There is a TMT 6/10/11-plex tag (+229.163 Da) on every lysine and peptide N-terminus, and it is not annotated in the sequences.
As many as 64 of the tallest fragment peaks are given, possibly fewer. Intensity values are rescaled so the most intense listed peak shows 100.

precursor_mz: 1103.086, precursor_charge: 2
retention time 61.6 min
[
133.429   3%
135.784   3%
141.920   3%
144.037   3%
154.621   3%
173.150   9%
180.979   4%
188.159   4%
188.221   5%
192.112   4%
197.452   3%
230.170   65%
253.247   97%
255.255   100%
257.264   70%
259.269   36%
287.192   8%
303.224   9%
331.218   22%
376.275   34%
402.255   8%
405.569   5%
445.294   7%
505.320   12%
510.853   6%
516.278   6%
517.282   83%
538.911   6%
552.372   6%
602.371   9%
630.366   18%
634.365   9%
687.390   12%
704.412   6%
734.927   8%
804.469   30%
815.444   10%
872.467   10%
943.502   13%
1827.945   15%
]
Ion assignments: 376.28 [y1], 505.32 [y2], 634.37 [y3], 804.47 [y5], 331.22 [b1], 402.26 [b2], 517.28 [b3], 630.37 [b4], 687.39 [b5], 815.44 [b6], 872.47 [b7], 943.50 [b8], 303.22 [a1], 602.37 [a4], 230.17 [intact tag]
Top candidate: TADLGQGASELEGLEEK (very strong, 99%)
Modified residues: only the fixed ones; Theoretical neutral mass: 2204.1578 Da; Intensity explained: 45%; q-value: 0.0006; Organism: Pisum sativum; Observed mass: 2204.157 Da

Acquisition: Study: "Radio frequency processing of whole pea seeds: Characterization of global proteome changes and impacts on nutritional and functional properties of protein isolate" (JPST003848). Sampled organism(s): Lathyrus oleraceus subsp. oleraceus. Digestion was done with trypsin. Data were collected on Q Exactive.